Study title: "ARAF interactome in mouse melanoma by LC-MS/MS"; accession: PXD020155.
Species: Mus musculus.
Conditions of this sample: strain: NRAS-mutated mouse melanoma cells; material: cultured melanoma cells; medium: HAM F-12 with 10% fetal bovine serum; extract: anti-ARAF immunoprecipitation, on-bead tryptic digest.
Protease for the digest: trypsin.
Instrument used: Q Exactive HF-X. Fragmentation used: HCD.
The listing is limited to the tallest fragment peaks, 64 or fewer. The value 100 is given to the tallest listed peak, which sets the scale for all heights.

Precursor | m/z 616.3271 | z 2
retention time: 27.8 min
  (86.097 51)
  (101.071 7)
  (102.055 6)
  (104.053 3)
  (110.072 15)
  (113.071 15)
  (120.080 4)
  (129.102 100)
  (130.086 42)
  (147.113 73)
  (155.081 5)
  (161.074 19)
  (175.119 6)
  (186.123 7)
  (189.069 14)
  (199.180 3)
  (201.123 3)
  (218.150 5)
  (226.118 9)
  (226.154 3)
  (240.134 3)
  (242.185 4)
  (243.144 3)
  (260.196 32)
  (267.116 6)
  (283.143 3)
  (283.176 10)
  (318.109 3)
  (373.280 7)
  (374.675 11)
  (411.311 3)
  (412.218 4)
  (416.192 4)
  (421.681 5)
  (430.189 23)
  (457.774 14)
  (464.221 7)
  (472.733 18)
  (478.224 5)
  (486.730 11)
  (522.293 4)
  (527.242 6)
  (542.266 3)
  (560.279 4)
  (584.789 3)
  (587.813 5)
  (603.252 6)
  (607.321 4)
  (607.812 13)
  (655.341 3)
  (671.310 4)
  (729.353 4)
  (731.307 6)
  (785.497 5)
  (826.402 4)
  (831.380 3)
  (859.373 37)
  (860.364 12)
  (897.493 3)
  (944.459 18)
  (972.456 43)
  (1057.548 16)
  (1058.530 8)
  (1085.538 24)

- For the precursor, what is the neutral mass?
  Neutral mass: 1230.640 Da; formula: (m/z − 1.00728) × 2.

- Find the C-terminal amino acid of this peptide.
  K, lysine.

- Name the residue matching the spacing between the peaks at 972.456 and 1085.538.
  The match is leucine or isoleucine (L/I): gap 113.082, residue mass 113.084.

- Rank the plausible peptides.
  GMEERQQLIK [confident, 99%]

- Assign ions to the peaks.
  86.097 L/I immonium | 101.071 Q immonium | 102.055 E immonium | 104.053 M immonium | 129.102 y1-H2O | 130.086 y1-NH3 | 147.113 y1 | 161.074 a2 | 189.069 b2 | 242.185 y2-H2O | 260.196 y2 | 318.109 b3 | 373.280 y3 | 421.681 b7-NH3²⁺ | 430.189 b7²⁺ | 457.774 y7²⁺ | 478.224 b8-NH3²⁺ | 486.730 b8²⁺ | 522.293 y8²⁺ | 542.266 internal ERQQ | 587.813 y9²⁺ | 603.252 b5 | 607.321 precursor-H2O²⁺ | 607.812 precursor-NH3²⁺ | 731.307 b6 | 785.497 y6 | 831.380 a7 | 859.373 b7 | 944.459 a8 | 972.456 b8 | 1057.548 a9 | 1085.538 b9

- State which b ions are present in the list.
  b2, b3, b5, b6, b7, b8 and b9.

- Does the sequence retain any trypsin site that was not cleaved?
  Uncut after R5; total 1.

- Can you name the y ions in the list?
  y1, y2, y3, y6, y7, y8 and y9.